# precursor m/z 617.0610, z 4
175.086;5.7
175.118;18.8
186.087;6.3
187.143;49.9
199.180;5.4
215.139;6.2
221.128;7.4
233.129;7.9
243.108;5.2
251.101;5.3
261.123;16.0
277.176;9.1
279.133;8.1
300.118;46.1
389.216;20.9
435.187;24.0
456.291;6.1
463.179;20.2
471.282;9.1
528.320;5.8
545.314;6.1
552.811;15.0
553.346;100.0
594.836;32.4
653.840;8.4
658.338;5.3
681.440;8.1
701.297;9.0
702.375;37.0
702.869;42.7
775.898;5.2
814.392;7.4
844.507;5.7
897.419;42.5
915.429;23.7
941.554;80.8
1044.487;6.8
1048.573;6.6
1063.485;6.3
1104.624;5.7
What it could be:
#1 GGQYHGTLTFPSDYPYKPPAIR, firm
Formula: C115H165N29O32; Monoisotopic mass: 2464.2175 Da; Intensity explained: 78%; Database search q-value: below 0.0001; Organism: Saccharomyces cerevisiae
Peak labels: 175.118 = y1 | 456.291 = y4 | 553.346 = y5 | 277.176 = y5 2+ | 681.440 = y6 | 844.507 = y7 | 941.554 = y8 | 471.282 = y8 2+ | 1104.624 = y9 | 552.811 = y9 2+ | 653.840 = y11 2+ | 702.375 = y12 2+ | 775.898 = y13 2+ | 243.108 = b3 | 701.297 = b7 | 814.392 = b8 | 915.429 = b9 | 897.419 = b9-H2O | 1044.487 = b10-H2O | 186.087 = int. GQ | 187.143 = int. TL-CO | 215.139 = int. TL | 233.129 = int. YP-CO | 261.123 = int. YP | 300.118 = int. PSD | 389.216 = int. PYK | 463.179 = int. PSDY

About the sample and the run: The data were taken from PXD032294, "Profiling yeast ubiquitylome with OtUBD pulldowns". Species of origin: Saccharomyces cerevisiae. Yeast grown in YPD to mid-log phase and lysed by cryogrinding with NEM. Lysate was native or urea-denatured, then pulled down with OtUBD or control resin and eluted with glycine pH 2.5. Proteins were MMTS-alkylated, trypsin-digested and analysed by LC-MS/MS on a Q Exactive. Conditions of this sample: material: whole cell lysate, affinity pulldown eluate; medium: YPD; time: mid-exponential phase. Digestion protease: trypsin. The measurements were made on Q Exactive.